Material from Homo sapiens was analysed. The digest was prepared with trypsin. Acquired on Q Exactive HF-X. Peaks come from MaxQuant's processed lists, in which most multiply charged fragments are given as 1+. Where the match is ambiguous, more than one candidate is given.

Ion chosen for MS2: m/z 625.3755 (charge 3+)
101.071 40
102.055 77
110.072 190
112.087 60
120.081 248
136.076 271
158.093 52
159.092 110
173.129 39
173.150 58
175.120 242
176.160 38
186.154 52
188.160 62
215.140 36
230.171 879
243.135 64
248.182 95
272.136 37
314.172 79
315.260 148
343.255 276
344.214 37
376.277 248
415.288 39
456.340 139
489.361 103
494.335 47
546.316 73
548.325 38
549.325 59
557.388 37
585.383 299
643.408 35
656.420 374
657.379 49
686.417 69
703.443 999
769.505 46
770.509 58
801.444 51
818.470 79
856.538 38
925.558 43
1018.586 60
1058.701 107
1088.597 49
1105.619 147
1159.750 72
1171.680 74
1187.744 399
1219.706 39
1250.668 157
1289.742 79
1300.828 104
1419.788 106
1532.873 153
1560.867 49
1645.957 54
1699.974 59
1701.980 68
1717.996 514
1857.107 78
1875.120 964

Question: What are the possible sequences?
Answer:
1. (+229.16)-LLEAISSLDGK(+229.16)NR: almost certain

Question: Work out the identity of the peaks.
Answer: [(175.120, "y_1"), (703.443, "y_4"), (818.470, "y_5"), (1018.586, "y_7"), (1105.619, "y_8"), (1289.742, "y_10"), (343.255, "b_1"), (456.340, "b_2"), (585.383, "b_3"), (656.420, "b_4"), (769.505, "b_5"), (856.538, "b_6"), (1171.680, "b_9"), (158.093, "y_1-NH3"), (272.136, "y_2-NH3"), (686.417, "y_4-NH3"), (801.444, "y_5-NH3"), (1088.597, "y_8-NH3"), (925.558, "b_7-H2O"), (315.260, "a_1"), (557.388, "a_3"), (314.172, "LEA internal"), (102.055, "immonium E"), (112.087, "immonium R-NH3"), (230.171, "intact tag")]

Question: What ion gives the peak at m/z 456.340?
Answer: m/z 456.340 is b_2: the first 2 residues (LL), charge 1+.

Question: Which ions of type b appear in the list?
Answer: b1, b2, b3, b4, b5, b6 and b9.